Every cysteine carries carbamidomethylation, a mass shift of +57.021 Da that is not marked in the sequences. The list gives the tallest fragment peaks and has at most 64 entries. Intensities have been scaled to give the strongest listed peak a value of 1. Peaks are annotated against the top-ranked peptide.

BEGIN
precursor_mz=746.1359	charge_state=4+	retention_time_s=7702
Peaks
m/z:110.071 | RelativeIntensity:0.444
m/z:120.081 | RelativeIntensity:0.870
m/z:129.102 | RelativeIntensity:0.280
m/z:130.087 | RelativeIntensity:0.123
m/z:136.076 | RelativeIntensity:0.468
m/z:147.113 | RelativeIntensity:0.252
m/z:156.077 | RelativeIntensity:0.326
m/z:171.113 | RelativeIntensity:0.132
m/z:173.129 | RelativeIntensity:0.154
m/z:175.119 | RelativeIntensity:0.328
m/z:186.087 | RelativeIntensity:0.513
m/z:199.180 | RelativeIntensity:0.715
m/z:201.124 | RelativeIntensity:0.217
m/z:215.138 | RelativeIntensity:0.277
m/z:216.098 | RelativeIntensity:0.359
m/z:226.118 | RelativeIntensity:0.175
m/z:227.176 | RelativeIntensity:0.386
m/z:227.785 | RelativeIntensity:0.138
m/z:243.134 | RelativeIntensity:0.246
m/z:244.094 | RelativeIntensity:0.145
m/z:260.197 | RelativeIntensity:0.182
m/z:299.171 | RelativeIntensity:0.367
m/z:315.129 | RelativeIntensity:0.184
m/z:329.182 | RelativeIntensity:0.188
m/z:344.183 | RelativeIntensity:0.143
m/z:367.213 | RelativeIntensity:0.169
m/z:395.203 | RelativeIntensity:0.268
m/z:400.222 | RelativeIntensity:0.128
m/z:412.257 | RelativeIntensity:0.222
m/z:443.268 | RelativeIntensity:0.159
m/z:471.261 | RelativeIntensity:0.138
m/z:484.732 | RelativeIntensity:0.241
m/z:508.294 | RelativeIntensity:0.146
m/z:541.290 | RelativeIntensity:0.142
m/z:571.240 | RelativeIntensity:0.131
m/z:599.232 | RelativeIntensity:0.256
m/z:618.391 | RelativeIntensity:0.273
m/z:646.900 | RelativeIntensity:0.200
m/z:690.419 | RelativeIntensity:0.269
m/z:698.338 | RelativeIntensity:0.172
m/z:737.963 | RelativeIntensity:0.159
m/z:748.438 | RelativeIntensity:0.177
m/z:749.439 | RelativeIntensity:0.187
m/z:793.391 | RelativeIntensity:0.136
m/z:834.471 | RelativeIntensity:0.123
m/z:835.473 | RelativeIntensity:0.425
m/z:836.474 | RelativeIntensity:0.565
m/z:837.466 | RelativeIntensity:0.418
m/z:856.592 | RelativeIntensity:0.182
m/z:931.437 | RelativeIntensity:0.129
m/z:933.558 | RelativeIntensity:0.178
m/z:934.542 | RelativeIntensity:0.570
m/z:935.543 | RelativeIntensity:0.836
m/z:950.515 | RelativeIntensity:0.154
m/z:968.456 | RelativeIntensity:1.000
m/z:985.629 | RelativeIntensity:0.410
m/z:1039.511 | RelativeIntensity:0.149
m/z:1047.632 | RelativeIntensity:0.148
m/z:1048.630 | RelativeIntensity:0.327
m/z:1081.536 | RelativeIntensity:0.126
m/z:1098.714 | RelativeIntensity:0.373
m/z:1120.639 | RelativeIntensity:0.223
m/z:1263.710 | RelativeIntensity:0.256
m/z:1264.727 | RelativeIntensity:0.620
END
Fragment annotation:
- y1, 147.11
- y8, 968.46
- y8 2+, 484.73
- y9, 1081.54
- y13 2+, 698.34
- b2, 186.09
- b3, 299.17
- b4, 412.26
- y1-H2O, 129.10
- y1-NH3, 130.09
- GEG internal, 244.09
- GEGA internal, 315.13
- ITE internal, 344.18
- immonium H, 110.07
- immonium F, 120.08
- immonium Y, 136.08
Suggested sequence: ANILITELFDTELIGEGALPSYEHAHK
Match confidence: good, 90%
Mods: none
Error: -1.2 ppm
Intensity explained: 30%
Bond coverage: 7 of 26
Taxon: Mus musculus

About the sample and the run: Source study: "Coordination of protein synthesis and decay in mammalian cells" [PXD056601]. organism=Mus musculus. The digest was prepared with trypsin. Spectra were acquired by HCD fragmentation; the instrument was Orbitrap Exploris 480.